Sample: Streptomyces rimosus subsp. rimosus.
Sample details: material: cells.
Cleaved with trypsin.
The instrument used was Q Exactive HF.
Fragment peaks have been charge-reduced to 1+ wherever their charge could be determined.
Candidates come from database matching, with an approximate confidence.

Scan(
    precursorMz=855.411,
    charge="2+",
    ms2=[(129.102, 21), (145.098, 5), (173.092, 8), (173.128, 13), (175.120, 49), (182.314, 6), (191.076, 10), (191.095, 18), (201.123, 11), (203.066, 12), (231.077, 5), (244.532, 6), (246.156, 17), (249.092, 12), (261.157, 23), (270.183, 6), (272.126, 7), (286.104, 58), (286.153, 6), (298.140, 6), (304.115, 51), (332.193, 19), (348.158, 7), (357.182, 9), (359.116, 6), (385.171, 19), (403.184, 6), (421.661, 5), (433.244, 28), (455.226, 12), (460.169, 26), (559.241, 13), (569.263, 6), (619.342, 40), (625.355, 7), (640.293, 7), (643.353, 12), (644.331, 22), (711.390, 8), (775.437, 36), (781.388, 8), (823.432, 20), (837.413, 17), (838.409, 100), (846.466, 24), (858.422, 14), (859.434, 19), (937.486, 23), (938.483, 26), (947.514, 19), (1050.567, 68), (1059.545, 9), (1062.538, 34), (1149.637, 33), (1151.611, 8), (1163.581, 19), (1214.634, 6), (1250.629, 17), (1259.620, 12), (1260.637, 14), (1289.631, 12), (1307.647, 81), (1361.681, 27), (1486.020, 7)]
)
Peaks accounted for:
261.157	y3+
332.193	y4+
433.244	y5+
619.342	y7+
775.437	y9+
846.466	y10+
947.514	y11+
1062.538	y12+
1163.581	y13+
1250.629	y14+
1307.647	y15+
203.066	b2+
304.115	b3+
403.184	b4+
129.102	y1-H2O+
1289.631	y15-H2O+
286.104	b3-H2O+
385.171	b4-H2O+
Match: SDTVGSTDTAGVSVTAGGK
Certainty: confident, 99%
Share of listed intensity explained: 41%
Cleavages seen: 13 of 18
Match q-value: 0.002
Protein: Uncharacterized protein (SRIMR7_38450, A0ABY3ZE60)
Position in protein: 90-108
Species: Streptomyces rimosus
Neutral mass: 1708.807 Da
Termini: one end was not made by the enzyme
Order taken from the database: S1-D2, G11-V12, S13-V14, G17-K19